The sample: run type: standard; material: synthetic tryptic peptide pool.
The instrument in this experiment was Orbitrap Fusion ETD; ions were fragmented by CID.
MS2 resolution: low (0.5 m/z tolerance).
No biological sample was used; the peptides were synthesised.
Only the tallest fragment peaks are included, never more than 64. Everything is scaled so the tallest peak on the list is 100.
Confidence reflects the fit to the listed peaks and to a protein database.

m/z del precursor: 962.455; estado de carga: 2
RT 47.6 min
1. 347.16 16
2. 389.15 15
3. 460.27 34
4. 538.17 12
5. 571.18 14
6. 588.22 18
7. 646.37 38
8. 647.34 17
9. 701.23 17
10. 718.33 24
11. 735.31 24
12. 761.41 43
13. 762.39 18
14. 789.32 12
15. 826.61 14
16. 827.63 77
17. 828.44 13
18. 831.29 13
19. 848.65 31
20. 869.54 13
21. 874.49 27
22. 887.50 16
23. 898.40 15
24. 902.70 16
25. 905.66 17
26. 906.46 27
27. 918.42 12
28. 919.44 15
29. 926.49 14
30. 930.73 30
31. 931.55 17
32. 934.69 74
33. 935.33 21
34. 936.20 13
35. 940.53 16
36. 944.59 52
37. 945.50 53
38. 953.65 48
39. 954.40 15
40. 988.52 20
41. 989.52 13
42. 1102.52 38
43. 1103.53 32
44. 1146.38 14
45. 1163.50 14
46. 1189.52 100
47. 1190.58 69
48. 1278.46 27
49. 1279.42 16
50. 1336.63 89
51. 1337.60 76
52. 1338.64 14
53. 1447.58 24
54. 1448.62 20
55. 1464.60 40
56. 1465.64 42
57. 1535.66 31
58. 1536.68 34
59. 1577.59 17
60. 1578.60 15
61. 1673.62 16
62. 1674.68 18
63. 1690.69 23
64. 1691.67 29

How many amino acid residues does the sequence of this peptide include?
Number of residues: 16.

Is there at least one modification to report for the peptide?
Yes. Modification entry: carbamidomethylation on C3.

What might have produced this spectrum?
* NNC[+57.0215]AQFSNNLDWLISK	0.99

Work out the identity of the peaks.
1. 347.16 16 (y3)
2. 389.15 15 (b3)
3. 460.27 34 (y4)
4. 538.17 12 (n/a)
5. 571.18 14 (b5-NH3)
6. 588.22 18 (b5)
7. 646.37 38 (y5)
8. 647.34 17 (y5 M+1)
9. 701.23 17 (n/a)
10. 718.33 24 (b6-NH3)
11. 735.31 24 (b6)
12. 761.41 43 (y6)
13. 762.39 18 (y6 M+1)
14. 789.32 12 (n/a)
15. 826.61 14 (n/a)
16. 827.63 77 (n/a)
17. 828.44 13 (n/a)
18. 831.29 13 (n/a)
19. 848.65 31 (y14²⁺)
20. 869.54 13 (n/a)
21. 874.49 27 (y7)
22. 887.50 16 (n/a)
23. 898.40 15 (n/a)
24. 902.70 16 (n/a)
25. 905.66 17 (y15²⁺)
26. 906.46 27 (n/a)
27. 918.42 12 (n/a)
28. 919.44 15 (n/a)
29. 926.49 14 (n/a)
30. 930.73 30 (n/a)
31. 931.55 17 (n/a)
32. 934.69 74 (n/a)
33. 935.33 21 (n/a)
34. 936.20 13 (n/a)
35. 940.53 16 (n/a)
36. 944.59 52 (n/a)
37. 945.50 53 (n/a)
38. 953.65 48 (precursor-H2O²⁺)
39. 954.40 15 (n/a)
40. 988.52 20 (y8)
41. 989.52 13 (y8 M+1)
42. 1102.52 38 (y9)
43. 1103.53 32 (y9 M+1)
44. 1146.38 14 (b10-NH3)
45. 1163.50 14 (b10)
46. 1189.52 100 (y10)
47. 1190.58 69 (y10 M+1)
48. 1278.46 27 (b11)
49. 1279.42 16 (b11 M+1)
50. 1336.63 89 (y11)
51. 1337.60 76 (y11 M+1)
52. 1338.64 14 (n/a)
53. 1447.58 24 (b12-NH3 or y12-NH3)
54. 1448.62 20 (n/a)
55. 1464.60 40 (b12 or y12)
56. 1465.64 42 (n/a)
57. 1535.66 31 (y13)
58. 1536.68 34 (y13 M+1)
59. 1577.59 17 (b13)
60. 1578.60 15 (b13 M+1)
61. 1673.62 16 (b14-NH3)
62. 1674.68 18 (b14-NH3 M+1)
63. 1690.69 23 (b14)
64. 1691.67 29 (b14 M+1)

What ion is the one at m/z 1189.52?
The ion y10 gives the peak at m/z 1189.52; it corresponds to the last 10 residues (SNNLDWLISK), charge 1+.

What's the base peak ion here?
The ion observed at m/z 1189.52 is y10. It represents the last 10 residues (SNNLDWLISK), charge 1+.

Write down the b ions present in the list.
b3, b5, b6, b10, b11, b13 and b14.